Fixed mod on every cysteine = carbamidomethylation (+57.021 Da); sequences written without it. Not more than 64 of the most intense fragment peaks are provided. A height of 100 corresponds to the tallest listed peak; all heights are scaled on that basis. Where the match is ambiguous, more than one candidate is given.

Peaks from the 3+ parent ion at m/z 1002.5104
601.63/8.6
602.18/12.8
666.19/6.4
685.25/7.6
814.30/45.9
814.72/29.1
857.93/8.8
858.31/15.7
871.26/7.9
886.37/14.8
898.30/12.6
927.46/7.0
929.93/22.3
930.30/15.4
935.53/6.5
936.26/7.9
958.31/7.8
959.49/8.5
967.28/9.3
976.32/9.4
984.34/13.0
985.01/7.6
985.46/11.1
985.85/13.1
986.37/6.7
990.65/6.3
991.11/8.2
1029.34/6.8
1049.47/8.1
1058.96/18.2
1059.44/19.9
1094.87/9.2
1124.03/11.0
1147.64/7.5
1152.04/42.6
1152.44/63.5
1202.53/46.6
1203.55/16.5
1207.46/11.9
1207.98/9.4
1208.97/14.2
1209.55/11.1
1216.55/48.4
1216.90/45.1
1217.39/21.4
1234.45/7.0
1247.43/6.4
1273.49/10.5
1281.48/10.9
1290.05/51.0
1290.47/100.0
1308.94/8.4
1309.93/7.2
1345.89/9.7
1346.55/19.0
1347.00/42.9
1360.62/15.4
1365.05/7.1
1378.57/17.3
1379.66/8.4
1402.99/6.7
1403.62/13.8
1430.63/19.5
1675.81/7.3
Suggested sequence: VTILFEGEEESGSPSLKPFLEANAAELK (90%)
Mods: none; Chemical formula: C135H213N31O46; Mass error: -6.2 ppm; Intensity explained: 53%; Residues whose order the peaks leave open: V1-T2, P14-L16, P18-F19, L20-L27
Labelled peaks: 666.19 y12++, 685.25 b6-H2O+, 814.30 y15++, 858.31 y16++, 886.37 y17++, 898.30 y25+++, 930.30 y18++, 958.31 y9+, 990.65 a9+, 1059.44 y20++, 1124.03 y21++, 1147.64 b10+, 1152.44 y22++, 1202.53 y11+, 1203.55 y11+ isotope, 1216.55 y23++, 1234.45 b11+, 1273.49 b24++ or b12-H2O+, 1290.47 y24++, 1347.00 y25++, 1360.62 b13-H2O+, 1378.57 b13+, 1379.66 b13+ isotope, 1403.62 y26++, 1430.63 b27++, 1675.81 b16+

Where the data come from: Sample origin: Rhizobium cf. leguminosarum. Digestion of the proteins employed trypsin. Spectra from LTQ Orbitrap Elite, fragmentation method CID. Fragment m/z values are accurate only to about 0.5.